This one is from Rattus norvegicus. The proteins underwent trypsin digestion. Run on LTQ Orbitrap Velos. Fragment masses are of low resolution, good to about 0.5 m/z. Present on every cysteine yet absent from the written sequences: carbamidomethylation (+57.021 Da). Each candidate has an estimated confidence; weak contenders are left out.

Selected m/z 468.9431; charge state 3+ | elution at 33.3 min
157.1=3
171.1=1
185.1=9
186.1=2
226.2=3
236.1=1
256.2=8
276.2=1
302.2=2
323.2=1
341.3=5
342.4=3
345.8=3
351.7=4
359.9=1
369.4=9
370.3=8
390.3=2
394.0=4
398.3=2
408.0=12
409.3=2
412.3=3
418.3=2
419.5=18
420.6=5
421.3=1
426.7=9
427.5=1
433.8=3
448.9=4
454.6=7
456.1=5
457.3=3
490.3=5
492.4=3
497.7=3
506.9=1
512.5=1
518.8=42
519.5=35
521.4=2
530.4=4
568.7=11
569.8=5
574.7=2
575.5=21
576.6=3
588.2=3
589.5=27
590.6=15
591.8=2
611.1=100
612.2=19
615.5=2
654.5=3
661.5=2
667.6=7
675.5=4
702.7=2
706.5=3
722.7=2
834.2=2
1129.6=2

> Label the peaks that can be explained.
ion	m/z
b2	185.1
b3	256.2
y6²⁺	345.8
b4	369.4
y12³⁺	408.0
y7²⁺	419.5
b5	426.7
b5 isotope	427.5
y9²⁺	490.3
y10²⁺	518.8
b7	568.7
b7 isotope	569.8
y11²⁺ or y5-H2O	575.5
y12²⁺	611.1
y13²⁺	667.6

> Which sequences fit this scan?
ALALGAAFPLHAPR
Probability correct: 99%

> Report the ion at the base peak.
Peak at m/z 611.1, assigned y12²⁺: the last 12 residues (ALGAAFPLHAPR), charge 2+.

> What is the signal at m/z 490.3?
Ion y9²⁺ is the peak at m/z 490.3: the last 9 residues (AAFPLHAPR), charge 2+.

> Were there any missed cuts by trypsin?
Count: 0.

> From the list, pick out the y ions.
y6, y7, y9, y10, y12 and y13.